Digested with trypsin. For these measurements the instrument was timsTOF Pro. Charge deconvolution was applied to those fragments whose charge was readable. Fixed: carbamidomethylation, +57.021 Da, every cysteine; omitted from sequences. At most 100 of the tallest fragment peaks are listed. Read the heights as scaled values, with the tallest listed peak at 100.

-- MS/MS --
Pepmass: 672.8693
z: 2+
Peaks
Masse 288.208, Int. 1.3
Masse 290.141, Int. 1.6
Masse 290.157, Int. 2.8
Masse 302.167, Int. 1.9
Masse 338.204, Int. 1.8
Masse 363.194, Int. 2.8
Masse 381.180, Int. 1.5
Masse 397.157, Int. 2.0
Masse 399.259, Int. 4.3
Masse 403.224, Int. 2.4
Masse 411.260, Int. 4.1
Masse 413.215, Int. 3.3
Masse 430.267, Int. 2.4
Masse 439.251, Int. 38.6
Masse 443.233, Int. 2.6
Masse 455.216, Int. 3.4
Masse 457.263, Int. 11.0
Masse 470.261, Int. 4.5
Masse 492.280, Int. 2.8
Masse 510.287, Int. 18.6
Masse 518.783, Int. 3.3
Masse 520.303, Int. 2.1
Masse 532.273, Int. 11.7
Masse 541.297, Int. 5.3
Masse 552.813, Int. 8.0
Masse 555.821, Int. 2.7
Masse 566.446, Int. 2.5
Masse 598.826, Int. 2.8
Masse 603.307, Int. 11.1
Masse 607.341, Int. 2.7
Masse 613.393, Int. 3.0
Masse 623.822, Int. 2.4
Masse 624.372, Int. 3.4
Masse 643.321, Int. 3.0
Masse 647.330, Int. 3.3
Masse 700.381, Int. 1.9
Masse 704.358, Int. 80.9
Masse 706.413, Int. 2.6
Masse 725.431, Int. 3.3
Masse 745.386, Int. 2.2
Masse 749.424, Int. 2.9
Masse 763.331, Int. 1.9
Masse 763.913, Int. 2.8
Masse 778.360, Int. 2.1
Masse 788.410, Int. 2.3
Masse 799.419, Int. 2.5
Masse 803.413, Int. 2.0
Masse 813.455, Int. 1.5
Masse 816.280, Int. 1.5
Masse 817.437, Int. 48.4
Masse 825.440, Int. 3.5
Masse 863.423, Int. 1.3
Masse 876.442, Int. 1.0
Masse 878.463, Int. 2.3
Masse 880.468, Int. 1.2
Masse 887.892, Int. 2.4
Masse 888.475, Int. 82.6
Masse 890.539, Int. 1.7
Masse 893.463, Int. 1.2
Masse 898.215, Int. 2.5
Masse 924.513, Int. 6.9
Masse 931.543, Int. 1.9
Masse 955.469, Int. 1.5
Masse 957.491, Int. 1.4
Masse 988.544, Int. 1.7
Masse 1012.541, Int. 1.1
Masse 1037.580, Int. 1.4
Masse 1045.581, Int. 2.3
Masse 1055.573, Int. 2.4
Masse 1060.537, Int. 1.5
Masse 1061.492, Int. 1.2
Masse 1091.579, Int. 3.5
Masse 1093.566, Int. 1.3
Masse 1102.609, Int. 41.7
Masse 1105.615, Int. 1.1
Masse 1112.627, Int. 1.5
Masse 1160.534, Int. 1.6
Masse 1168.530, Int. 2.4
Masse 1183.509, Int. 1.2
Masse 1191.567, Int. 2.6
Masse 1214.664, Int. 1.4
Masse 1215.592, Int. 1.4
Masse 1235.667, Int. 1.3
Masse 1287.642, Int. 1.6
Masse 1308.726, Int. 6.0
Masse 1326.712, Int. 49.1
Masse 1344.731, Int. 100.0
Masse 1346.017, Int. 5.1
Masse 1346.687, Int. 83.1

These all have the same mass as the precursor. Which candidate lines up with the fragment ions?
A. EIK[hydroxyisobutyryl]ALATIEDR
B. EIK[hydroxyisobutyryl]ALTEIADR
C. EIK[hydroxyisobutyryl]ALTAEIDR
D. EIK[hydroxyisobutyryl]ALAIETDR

Answer: C (EIK[hydroxyisobutyryl]ALTAEIDR). Looking at matched b and y ions, we get 8 for A, 7 for B, 10 for C and 6 for D.

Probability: 0.90
Interpreted peaks:
- 290.141: y2
- 399.259: internal IK[hydroxyisobutyryl]A
- 403.224: y3
- 439.251: b3-H2O
- 457.263: b3
- 510.287: b4-H2O
- 532.273: y4
- 603.307: y5
- 624.372: b5-NH3
- 704.358: y6
- 799.419: y7-H2O
- 813.455: b7
- 817.437: y7
- 888.475: y8
- 924.513: b8-H2O
- 1037.580: b9-H2O
- 1102.609: y9
- 1344.731: p